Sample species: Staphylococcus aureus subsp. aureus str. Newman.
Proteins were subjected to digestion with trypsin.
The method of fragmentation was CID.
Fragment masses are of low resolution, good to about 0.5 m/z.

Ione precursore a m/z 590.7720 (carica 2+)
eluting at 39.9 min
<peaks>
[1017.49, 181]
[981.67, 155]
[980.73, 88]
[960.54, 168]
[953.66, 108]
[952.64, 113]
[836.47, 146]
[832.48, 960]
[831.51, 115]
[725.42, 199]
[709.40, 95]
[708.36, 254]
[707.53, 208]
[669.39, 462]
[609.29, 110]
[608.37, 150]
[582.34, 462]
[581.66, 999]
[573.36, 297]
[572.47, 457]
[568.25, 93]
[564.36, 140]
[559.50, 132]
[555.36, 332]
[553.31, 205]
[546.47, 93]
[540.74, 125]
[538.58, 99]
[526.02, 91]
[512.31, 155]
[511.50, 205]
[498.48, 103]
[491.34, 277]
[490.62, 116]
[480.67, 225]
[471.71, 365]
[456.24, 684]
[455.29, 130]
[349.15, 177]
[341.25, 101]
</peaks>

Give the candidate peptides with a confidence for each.
YGQYNVDGEK(+8)
How sure: very strong, 99%

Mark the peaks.
581.66 = parent-18^2; 832.48 = y7; 456.24 = y4; 669.39 = y6; 555.36 = y5; 708.36 = b6-17; 725.42 = b6; 1017.49 = y9; 349.15 = b3; 960.54 = y8; 512.31 = b4; 608.37 = b5-18; 341.25 = y3; 709.40 = b6-17 M+1

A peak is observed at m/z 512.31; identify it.
m/z 512.31 is due to b4, that is, the first 4 residues (YGQY), charge 1+.

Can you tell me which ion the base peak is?
mz=581.66; ion=parent-18^2; description=the whole peptide after loss of water